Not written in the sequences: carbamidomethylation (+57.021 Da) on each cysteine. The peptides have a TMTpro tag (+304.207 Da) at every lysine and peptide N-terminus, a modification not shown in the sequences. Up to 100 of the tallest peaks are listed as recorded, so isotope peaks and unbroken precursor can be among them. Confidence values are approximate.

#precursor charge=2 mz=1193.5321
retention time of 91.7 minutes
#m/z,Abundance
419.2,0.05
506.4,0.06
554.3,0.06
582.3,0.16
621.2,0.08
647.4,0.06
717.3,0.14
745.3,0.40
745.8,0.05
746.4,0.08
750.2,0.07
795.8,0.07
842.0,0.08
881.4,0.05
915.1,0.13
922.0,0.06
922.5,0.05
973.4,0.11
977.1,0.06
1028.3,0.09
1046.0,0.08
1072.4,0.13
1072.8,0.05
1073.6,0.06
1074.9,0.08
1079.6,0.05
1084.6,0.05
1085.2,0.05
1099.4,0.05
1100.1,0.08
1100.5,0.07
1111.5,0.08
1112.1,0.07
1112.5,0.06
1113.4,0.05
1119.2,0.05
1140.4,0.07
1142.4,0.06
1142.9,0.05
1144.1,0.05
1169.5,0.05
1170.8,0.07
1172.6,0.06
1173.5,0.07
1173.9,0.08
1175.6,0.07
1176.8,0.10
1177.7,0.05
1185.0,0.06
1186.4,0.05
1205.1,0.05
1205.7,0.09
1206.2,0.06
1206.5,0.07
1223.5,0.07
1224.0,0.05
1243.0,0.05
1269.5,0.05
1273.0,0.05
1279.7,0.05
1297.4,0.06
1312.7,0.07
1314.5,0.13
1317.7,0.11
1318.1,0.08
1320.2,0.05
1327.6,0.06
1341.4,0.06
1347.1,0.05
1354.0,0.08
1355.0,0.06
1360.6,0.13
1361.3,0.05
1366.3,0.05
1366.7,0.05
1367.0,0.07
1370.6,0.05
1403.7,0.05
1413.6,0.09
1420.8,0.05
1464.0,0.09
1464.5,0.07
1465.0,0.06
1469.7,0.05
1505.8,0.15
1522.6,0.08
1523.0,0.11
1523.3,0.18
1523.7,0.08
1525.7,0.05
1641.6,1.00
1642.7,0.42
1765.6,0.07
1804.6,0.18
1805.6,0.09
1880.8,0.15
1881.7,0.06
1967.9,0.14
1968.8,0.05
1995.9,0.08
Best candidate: NYYPMVQSAFMEDDESR (0.99)
PTMs: only the fixed ones
Elemental formula: C97[13C]7H153N23[15N]2O35S2
Calculated mass: 2385.0578 Da
Explained intensity: 44%
Backbone bonds with an ion: 13 of 16
Observed mass: 2385.050 Da
Residues the ladder does not order: P4-M5, E15-R17
Marked peaks: 621.2 y5; 750.2 y6; 881.4 y7; 1028.3 y8; 1099.4 y9; 1186.4 y10; 1314.5 y11; 1413.6 y12; 1641.6 y14; 1804.6 y15; 419.2 b1; 582.3 b2; 745.3 b3; 973.4 b5; 1072.4 b6; 1505.8 b10; 1880.8 b13; 1995.9 b14; 1297.4 y11-NH3; 1269.5 b8-H2O; 554.3 a2; 717.3 a3; 1172.6 a7; 1642.7 y14 isotope; 1805.6 y15 isotope; 1881.7 b13 isotope

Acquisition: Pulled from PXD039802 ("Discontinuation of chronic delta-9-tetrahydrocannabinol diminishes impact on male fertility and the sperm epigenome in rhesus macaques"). The sample was sourced from Macaca mulatta. Experimental condition: run type: fraction series; material: seminal fluid; mixed conditions: pre-THC, moderate THC, heavy THC and post-discontinuation samples plus pooled reference. For digestion, trypsin was used. Instrument = Orbitrap Fusion. Low-resolution MS/MS; allow 0.5 m/z on fragment masses.